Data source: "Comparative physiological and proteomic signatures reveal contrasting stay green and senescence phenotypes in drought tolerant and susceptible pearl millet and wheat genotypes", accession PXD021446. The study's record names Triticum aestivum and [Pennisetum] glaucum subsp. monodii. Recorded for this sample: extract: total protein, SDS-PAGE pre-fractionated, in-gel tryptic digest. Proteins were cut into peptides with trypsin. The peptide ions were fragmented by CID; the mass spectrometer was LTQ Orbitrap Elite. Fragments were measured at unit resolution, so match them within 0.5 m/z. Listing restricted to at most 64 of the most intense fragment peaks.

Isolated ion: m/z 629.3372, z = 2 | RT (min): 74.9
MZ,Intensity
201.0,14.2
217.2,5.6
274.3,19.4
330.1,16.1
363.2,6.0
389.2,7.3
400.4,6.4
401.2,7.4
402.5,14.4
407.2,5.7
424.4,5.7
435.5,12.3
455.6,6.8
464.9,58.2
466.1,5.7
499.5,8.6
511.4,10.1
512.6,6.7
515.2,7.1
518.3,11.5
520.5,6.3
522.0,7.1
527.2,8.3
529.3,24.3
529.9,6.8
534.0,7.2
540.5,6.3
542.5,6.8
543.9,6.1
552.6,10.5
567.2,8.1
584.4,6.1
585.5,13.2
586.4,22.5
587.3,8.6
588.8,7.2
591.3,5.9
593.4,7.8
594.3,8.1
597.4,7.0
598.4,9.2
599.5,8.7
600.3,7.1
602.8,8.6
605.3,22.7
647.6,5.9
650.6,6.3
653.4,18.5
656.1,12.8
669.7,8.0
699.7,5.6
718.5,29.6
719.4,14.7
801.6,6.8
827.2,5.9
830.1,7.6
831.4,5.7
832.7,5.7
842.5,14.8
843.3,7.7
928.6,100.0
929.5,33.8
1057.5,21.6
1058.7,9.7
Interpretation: SIEPILSEDVR, probability 99%
Modified residues: none
Theoretical neutral mass: 1256.6612 Da
Bond coverage: 8 of 10
Order taken from the database: S1-I2, V10-R11
Labelled peaks: 201.0 (b2+); 274.3 (y2+); 330.1 (b3+); 389.2 (y3+); 464.9 (y8++); 518.3 (y4+); 529.3 (y9++); 540.5 (b5+); 605.3 (y5+); 653.4 (b6+); 718.5 (y6+); 719.4 (y6+ iso1); 831.4 (y7+); 928.6 (y8+); 929.5 (y8+ iso1); 1057.5 (y9+); 1058.7 (y9+ iso1)